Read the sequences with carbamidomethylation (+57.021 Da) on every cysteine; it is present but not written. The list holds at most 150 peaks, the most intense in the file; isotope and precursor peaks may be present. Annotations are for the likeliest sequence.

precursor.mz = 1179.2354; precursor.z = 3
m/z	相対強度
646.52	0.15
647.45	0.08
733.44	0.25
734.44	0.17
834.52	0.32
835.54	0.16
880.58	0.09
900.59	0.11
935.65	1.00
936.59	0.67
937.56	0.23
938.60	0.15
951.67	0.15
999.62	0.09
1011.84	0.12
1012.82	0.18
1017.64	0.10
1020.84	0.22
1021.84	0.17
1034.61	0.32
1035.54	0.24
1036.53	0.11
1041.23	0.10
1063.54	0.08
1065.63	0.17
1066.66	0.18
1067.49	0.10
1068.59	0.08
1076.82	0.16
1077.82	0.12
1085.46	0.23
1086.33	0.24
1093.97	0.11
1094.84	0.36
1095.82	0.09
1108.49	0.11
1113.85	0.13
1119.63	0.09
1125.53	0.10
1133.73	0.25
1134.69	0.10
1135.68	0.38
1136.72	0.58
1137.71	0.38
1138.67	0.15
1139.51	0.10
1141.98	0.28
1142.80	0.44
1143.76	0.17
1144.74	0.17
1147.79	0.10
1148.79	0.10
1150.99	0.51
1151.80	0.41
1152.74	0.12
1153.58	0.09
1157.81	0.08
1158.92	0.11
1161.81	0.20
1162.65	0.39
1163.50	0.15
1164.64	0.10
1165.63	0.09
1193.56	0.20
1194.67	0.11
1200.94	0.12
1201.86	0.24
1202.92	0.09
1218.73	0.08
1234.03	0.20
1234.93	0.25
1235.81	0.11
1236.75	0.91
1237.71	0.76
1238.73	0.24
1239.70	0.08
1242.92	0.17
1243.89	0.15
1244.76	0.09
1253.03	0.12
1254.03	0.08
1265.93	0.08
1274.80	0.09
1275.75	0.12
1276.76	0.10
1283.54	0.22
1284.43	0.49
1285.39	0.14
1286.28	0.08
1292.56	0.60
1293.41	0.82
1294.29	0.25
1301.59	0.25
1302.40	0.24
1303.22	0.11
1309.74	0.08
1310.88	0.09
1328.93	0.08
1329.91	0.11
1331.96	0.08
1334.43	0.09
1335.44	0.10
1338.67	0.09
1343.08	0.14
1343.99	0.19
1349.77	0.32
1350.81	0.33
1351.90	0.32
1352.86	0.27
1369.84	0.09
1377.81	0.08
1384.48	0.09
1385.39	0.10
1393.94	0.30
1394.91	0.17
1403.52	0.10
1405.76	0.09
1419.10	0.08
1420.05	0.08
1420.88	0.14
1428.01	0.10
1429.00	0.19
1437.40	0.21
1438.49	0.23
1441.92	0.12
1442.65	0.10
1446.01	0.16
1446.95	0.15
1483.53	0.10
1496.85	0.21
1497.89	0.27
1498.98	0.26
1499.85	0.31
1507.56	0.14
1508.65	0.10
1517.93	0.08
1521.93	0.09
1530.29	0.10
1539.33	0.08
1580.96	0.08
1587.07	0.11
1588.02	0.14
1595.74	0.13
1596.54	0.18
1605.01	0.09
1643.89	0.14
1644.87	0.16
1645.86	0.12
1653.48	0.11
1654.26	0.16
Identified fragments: y5 = 646.52; y6 +S = 733.44; y7 +T = 834.52; y8 +T = 935.65; y9 +V = 1034.61; y10 +T = 1135.68; y11 +T = 1236.75; y12 +I = 1349.77; y13 +F = 1496.85; y24^2 = 1293.41; y25^2 +A = 1328.93; b9 = 880.58; b11 +AN = 1065.63; b12 +A = 1136.72; b15 +GPD = 1405.76; b23^2 = 1150.99; b29^2 = 1446.01; y9-NH3 = 1017.64; y11-H2O = 1218.73; b12-NH3 = 1119.63; y14 or b32-H2O^2 = 1643.89; y5 M+1 = 647.45; y7 M+1 = 835.54; y8 M+1 = 936.59; y9 M+1 = 1035.54; b12 M+1 = 1137.71; y11 M+1 = 1237.71; y12 M+1 = 1350.81
ID: HTGPGVLSMANAGPDTNGSQFFITTVTTSWLDGR
Match confidence: 0.99
Calculated monoisotopic mass: 3534.6838 Da
Intensity explained: 33%
Bond coverage: 14 of 33
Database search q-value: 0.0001
Source protein: Peptidyl-prolyl cis-trans isomerase (CHLRE_06g284900v5, A8J282)
Position in protein: 148-181
Species: Chlamydomonas reinhardtii
Observed mass: 3534.684 Da
Order not shown by the fragments: H1-M9, G13-D15, T16-F21, W30-R34

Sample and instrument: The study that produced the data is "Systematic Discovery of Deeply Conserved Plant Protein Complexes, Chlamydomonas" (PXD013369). Sample organism: Chlamydomonas reinhardtii. Sample details: run type: fraction series; material: whole cells; fraction: 50. The protease used was trypsin. These are CID spectra. MS2 resolution: low (0.5 m/z tolerance).